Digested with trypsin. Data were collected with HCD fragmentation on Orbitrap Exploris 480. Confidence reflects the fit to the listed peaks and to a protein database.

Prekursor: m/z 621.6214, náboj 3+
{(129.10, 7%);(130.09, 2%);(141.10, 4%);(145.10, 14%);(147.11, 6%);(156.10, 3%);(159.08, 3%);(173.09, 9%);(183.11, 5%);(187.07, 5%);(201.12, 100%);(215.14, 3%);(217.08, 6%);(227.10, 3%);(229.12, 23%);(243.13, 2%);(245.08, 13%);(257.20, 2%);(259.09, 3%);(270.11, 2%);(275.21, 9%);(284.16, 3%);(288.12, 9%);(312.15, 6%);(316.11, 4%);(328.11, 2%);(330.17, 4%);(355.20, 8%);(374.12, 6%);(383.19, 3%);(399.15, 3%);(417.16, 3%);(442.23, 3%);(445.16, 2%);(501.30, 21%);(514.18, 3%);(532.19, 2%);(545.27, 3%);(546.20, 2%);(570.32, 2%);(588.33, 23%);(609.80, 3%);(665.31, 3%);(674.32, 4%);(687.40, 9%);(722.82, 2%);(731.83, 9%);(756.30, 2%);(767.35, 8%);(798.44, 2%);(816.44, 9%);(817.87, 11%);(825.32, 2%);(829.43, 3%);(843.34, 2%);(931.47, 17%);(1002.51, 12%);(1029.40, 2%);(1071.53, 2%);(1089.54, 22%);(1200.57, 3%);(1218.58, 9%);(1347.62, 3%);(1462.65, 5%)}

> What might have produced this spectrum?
{"DLTADEESADEVSPEKK": "very strong"}

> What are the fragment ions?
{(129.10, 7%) [y1-H2O];(130.09, 2%) [y1-NH3];(141.10, 4%) [unassigned];(145.10, 14%) [internal TA-CO];(147.11, 6%) [y1];(156.10, 3%) [unassigned];(159.08, 3%) [internal SA];(173.09, 9%) [internal TA];(183.11, 5%) [unassigned];(187.07, 5%) [internal AD];(201.12, 100%) [a2];(215.14, 3%) [internal LT];(217.08, 6%) [internal ES];(227.10, 3%) [internal PE];(229.12, 23%) [b2];(243.13, 2%) [unassigned];(245.08, 13%) [internal DE];(257.20, 2%) [y2-H2O];(259.09, 3%) [internal EE];(270.11, 2%) [internal TAD-H2O];(275.21, 9%) [y2];(284.16, 3%) [internal VSP];(288.12, 9%) [internal TAD];(312.15, 6%) [b3-H2O];(316.11, 4%) [internal ADE];(328.11, 2%) [unassigned];(330.17, 4%) [b3];(355.20, 8%) [internal PEK];(374.12, 6%) [internal DEE];(383.19, 3%) [b4-H2O];(399.15, 3%) [unassigned];(417.16, 3%) [internal TADE];(442.23, 3%) [internal SPEK];(445.16, 2%) [internal ADEE];(501.30, 21%) [y4];(514.18, 3%) [unassigned];(532.19, 2%) [unassigned];(545.27, 3%) [y10^2+];(546.20, 2%) [unassigned];(570.32, 2%) [y5-H2O];(588.33, 23%) [y5];(609.80, 3%) [y11^2+];(665.31, 3%) [y12-H2O^2+];(674.32, 4%) [y12^2+];(687.40, 9%) [y6];(722.82, 2%) [y13-H2O^2+];(731.83, 9%) [y13^2+];(756.30, 2%) [b7-H2O];(767.35, 8%) [y14^2+];(798.44, 2%) [y7-H2O];(816.44, 9%) [y7];(817.87, 11%) [y15^2+];(825.32, 2%) [unassigned];(829.43, 3%) [unassigned];(843.34, 2%) [b8-H2O];(931.47, 17%) [y8];(1002.51, 12%) [y9];(1029.40, 2%) [b10-H2O];(1071.53, 2%) [y10-H2O];(1089.54, 22%) [y10];(1200.57, 3%) [y11-H2O];(1218.58, 9%) [y11];(1347.62, 3%) [y12];(1462.65, 5%) [y13]}